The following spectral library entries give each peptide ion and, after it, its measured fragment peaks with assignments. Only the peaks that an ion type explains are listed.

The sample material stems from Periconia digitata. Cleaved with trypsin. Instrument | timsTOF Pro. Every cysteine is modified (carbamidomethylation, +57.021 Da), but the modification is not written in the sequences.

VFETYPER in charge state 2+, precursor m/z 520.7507
247.143/3 <b2>
277.117/2 <internal FE>
378.163/1 <internal FET>
384.182/3 <y3-NH3>
401.209/9 <y3>
459.223/2 <b4-H2O>
462.207/2 <y7-H2O²⁺>
511.746/5 <precursor-H2O²⁺>
564.271/18 <y4>
647.308/2 <y5-H2O>
665.319/50 <y5>
776.356/8 <y6-H2O>
794.361/100 <y6>
923.409/3 <y7-H2O>
941.431/35 <y7>
Certainty: confident, 99%

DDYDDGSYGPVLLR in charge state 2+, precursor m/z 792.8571
288.202/5 <y2>
394.118/11 <b3>
401.283/22 <y3>
509.146/19 <b4>
597.403/38 <y5>
606.162/12 <b5-H2O>
624.172/23 <b5>
653.199/6 <a6>
654.424/100 <y6>
663.186/6 <b6-H2O>
681.194/16 <b6>
740.229/9 <a7>
750.216/24 <b7-H2O>
768.228/34 <b7>
817.487/75 <y7>
904.516/35 <y8>
913.278/14 <b8-H2O>
931.288/13 <b8>
961.543/51 <y9>
988.309/14 <b9>
1076.570/36 <y10>
1184.431/9 <b11>
1191.590/37 <y11>
1297.515/4 <b12>
1336.651/9 <y12-H2O>
1354.650/45 <y12>
1584.714/54 <precursor>
Certainty: confident, 99%